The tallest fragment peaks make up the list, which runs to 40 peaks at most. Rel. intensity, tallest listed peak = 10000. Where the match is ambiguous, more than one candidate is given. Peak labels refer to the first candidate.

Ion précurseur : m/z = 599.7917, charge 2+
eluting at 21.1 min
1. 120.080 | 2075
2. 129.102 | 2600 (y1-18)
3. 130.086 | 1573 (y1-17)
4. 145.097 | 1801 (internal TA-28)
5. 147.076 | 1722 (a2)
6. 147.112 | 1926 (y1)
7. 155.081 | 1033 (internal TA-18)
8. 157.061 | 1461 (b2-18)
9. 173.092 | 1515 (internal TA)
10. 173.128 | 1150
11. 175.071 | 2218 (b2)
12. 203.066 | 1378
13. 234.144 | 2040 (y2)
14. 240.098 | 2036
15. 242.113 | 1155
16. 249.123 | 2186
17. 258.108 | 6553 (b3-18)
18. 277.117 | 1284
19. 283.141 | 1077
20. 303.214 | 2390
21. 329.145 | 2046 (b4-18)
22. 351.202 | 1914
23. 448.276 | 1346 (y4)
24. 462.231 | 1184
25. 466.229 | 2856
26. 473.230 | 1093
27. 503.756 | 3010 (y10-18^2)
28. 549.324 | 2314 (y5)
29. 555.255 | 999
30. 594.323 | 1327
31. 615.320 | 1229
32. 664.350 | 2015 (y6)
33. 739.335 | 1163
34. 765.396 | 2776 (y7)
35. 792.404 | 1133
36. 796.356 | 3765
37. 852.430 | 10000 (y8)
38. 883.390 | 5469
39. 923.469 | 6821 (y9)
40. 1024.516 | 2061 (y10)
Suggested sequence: SSTASTDTTLSK
Assignment confidence: secure
Modified residues: none
Molecular formula: C47H83N13O23
Calculated monoisotopic mass: 1197.5725 Da
Precursor mass error: -3.0 ppm
Share of listed intensity explained: 61%
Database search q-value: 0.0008
Residues whose order the peaks leave open: T9-L10

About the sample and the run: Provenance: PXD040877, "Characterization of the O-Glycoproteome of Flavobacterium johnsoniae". Organism(s): Flavobacterium johnsoniae UW101. Sample conditions: strain: UW101; extract: SDS-PAGE gel bands, trypsin digest. The sample was digested using trypsin. Instrument = Orbitrap Fusion Lumos.